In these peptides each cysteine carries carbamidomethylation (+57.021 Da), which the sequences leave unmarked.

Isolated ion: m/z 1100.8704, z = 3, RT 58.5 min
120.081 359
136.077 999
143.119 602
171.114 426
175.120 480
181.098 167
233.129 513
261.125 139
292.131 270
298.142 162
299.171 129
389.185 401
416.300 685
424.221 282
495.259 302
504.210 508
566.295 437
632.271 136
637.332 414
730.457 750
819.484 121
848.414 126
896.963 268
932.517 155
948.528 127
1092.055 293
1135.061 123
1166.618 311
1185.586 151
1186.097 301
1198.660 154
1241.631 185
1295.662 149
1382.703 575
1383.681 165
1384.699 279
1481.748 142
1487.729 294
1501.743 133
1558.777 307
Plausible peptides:
1. AVQPYQDQTYQSVYFVSESFSDAKDKLR at M+1 | 85%
Modifications: none | Monoisotopic mass: 3298.5782 Da | Bonds covered: 12 of 27 | Taxon: Homo sapiens | Residues whose order the peaks leave open: A1-V2, P4-Q8, Y10-F15, S19-F20, S21-D22, A23-D25, K26-L27
Peak annotations: 136.08 is immonium Y, 730.46 is y6, 416.30 is y3, 143.12 is a2, 1382.70 is y12, 233.13 is internal-PY-CO, 504.21 is internal-PYQD, 175.12 is y1, 171.11 is b2, 389.19 is internal-QPY, 120.08 is immonium F, 1166.62 is y10, 1186.10 is y20²⁺+i, 292.13 is internal-YQ, 932.52 is y8, 1185.59 is y20²⁺, 1295.66 is y11, 1481.75 is y13, 261.13 is internal-PY, 632.27 is internal-PYQDQ, 299.17 is b3, 1135.06 is y19²⁺

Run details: Sample: Homo sapiens. Method used for fragmentation: HCD.